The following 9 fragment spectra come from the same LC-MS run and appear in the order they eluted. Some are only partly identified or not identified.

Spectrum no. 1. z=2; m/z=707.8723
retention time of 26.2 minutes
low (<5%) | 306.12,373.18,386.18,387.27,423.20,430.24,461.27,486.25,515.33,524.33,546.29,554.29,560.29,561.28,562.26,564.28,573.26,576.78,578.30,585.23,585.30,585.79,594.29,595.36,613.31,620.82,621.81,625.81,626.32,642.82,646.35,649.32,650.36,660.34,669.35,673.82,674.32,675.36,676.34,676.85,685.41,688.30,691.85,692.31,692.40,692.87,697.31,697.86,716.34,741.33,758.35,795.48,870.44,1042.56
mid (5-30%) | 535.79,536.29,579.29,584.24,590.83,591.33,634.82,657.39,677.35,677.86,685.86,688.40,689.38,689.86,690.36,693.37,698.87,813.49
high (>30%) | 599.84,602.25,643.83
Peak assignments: 461.27 y4; 657.39 y6; 813.49 y7; 1042.56 y9; 599.84 y10(2+); 373.18 b3; 602.25 b5; 758.35 b6; 634.82 b11(2+); 795.48 y7-H2O; 590.83 y10-H2O(2+); 584.24 b5-H2O; 585.23 b5-NH3; 741.33 b6-NH3; 576.78 b10-NH3(2+); 625.81 b11-H2O(2+); 698.87 precursor-H2O(2+); 386.18 int(DRN)
Best candidate: TDRNDRPVSQVK, high

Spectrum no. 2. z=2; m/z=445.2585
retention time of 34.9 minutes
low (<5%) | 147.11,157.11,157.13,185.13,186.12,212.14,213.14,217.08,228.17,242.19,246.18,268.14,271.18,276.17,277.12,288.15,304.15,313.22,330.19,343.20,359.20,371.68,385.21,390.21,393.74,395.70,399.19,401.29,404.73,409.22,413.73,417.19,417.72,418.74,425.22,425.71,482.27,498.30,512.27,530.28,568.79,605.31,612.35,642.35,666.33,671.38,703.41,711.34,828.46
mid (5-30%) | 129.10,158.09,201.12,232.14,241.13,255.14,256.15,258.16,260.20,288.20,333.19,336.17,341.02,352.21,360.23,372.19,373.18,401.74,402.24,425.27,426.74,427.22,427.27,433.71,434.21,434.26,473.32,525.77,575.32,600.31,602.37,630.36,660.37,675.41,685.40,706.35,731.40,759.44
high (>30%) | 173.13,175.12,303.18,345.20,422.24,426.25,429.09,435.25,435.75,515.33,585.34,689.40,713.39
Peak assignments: 175.12 y1; 232.14 y2; 360.23 y3; 473.32 y4; 602.37 y5; 689.40 y6; 345.20 y6(2+); 401.74 y7(2+); 201.12 b2; 288.15 b3; 417.19 b4; 530.28 b5; 157.11 y1-H2O; 158.09 y1-NH3; 585.34 y5-NH3; 671.38 y6-H2O; 399.19 b4-H2O; 512.27 b5-H2O; 173.13 a2
Best candidate: SISELKGR, very high

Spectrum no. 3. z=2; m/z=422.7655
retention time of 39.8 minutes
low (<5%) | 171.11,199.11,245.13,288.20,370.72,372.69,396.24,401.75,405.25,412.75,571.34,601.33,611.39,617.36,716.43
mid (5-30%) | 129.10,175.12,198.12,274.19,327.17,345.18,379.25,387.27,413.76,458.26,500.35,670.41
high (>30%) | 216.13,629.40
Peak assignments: 175.12 y1; 274.19 y2; 387.27 y3; 500.35 y4; 629.40 y5; 379.25 y6(2+); 216.13 b2; 345.18 b3; 458.26 b4; 571.34 b5; 670.41 b6; 611.39 y5-H2O; 198.12 b2-H2O; 199.11 b2-NH3; 327.17 b3-H2O; 413.76 precursor-H2O(2+)
Best candidate: SKELLVR, high

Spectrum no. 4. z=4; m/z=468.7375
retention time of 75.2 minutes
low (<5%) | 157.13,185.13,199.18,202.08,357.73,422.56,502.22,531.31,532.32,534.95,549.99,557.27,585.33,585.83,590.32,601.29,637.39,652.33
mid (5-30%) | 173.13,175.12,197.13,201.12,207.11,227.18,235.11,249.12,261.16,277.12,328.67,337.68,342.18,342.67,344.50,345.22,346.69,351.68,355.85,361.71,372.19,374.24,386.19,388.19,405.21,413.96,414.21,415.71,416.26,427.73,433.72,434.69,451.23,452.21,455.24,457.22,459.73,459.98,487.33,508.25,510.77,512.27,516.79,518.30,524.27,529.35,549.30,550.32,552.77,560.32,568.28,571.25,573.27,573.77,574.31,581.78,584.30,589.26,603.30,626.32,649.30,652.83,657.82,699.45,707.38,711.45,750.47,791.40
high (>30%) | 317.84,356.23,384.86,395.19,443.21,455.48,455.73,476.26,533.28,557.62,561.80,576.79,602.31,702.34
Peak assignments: 175.12 y1; 560.32 y5; 707.38 y6; 427.73 y7(2+); 476.26 y8(2+); 317.84 y8(3+); 533.28 y9(2+); 355.85 y9(3+); 576.79 y10(2+); 384.86 y10(3+); 422.56 y11(3+); 524.27 y9-H2O(2+); 568.28 y10-NH3(2+); 589.26 b5-H2O; 702.34 b6-H2O; 351.68 b6-H2O(2+); 395.19 b7-H2O(2+); 649.30 int(PFFGAE)
Best candidate: EDKFSISNPFFGAEKR, high

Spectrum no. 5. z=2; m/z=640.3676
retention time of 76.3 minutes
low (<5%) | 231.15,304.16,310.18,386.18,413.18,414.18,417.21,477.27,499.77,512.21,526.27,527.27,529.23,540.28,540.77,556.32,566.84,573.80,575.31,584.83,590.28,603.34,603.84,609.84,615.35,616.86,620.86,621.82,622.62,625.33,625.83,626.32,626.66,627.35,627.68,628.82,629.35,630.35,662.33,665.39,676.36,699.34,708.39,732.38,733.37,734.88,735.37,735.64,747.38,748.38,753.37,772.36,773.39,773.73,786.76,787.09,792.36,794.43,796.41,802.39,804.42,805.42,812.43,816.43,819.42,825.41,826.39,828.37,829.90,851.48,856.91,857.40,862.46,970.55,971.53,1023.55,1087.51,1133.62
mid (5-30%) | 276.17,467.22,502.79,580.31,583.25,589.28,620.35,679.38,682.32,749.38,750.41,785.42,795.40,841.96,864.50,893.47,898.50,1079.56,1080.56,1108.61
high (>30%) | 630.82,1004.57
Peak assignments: 310.18 y2; 665.39 y5; 794.43 y6; 1004.57 y8; 502.79 y8(2+); 566.84 y9(2+); 276.17 b2; 615.35 b5; 970.55 b8; 1133.62 b9; 477.27 b8-NH3(2+)
Best candidate: FKPLEEILYK, low

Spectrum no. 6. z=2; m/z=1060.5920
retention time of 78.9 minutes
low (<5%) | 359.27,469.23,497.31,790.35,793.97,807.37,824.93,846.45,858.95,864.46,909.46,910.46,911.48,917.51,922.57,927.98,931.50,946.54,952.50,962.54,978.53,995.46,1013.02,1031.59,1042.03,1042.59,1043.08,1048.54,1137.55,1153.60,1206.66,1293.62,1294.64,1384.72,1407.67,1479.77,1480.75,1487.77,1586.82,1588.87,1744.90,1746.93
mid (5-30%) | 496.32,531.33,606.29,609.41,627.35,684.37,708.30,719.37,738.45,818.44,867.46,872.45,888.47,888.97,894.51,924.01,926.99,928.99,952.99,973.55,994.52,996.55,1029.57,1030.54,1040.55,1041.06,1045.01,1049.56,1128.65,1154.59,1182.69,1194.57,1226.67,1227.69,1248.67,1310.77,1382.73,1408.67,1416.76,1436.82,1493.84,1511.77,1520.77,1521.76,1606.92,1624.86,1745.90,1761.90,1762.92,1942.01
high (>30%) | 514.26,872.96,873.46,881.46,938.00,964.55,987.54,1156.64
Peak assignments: no assignments
Best candidate: unassigned

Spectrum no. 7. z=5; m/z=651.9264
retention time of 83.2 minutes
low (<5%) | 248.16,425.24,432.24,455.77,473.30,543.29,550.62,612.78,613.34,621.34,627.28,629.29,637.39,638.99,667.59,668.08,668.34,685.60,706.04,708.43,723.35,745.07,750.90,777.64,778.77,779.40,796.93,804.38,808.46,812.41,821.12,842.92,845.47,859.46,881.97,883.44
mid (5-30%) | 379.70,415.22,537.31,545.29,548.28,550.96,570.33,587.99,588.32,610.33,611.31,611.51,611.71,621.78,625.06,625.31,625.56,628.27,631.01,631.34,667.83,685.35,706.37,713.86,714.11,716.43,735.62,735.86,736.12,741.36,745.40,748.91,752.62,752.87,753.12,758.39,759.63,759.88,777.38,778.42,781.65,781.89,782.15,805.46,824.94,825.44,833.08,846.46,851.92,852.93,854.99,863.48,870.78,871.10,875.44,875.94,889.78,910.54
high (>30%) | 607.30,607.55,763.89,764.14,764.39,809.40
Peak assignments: no assignments
Best candidate: unidentified

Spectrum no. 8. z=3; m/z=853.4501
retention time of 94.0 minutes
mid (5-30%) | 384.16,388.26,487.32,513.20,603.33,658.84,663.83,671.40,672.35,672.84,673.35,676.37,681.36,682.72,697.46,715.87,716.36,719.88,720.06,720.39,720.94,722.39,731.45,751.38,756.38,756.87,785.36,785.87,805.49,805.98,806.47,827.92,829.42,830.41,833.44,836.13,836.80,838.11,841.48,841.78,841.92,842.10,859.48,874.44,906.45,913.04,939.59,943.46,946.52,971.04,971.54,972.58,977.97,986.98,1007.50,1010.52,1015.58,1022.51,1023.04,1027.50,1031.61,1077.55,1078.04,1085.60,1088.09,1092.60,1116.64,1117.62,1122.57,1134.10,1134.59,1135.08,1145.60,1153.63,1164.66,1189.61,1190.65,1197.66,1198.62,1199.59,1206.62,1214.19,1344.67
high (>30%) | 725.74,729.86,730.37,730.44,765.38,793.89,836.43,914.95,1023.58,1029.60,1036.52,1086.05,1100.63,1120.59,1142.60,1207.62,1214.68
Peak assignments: no assignments
Best candidate: unknown

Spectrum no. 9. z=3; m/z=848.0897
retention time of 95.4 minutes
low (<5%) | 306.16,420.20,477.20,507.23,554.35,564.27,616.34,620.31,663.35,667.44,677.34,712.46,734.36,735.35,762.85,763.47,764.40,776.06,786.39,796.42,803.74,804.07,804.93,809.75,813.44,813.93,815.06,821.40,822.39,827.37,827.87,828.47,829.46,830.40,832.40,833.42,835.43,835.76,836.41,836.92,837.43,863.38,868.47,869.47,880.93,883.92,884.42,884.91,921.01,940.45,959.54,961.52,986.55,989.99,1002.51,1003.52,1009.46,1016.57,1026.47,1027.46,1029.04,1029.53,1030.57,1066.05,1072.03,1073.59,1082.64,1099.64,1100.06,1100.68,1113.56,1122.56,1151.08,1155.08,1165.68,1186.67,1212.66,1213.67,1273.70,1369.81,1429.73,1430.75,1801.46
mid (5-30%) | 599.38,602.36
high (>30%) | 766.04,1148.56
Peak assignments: 762.85 y12(2+); 827.37 y13(2+); 883.92 y14(2+); 940.45 y15(2+); 989.99 y16(2+); 1148.56 y19(2+); 766.04 y19(3+); 815.06 y20(3+); 564.27 b5; 663.35 b6; 827.87 y13(2+) isotope; 884.42 y14(2+) isotope
Best candidate: VFPGYVLIEM[Oxidation]EPTEEVFHYVK, moderate

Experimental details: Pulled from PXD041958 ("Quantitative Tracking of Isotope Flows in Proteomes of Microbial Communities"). The study develops a proteomic stable isotope probing method that identifies and quantifies 15N incorporation into thousands of proteins from microbial community samples. It was validated with acid mine drainage biofilm standards of known 15N enrichment and then used to follow 15N flow from established into regrowing biofilms over time. These runs are repeat injections of one dynamic SIP sample at the first time point. Conditions of this sample: organism: acid mine drainage microbial community; material: biofilm; time: time point 0; setting: laboratory bioreactor, 40 °C, aerobic. The digesting enzyme was trypsin. Fragmentation: CID; instrument: LTQ Orbitrap Velos.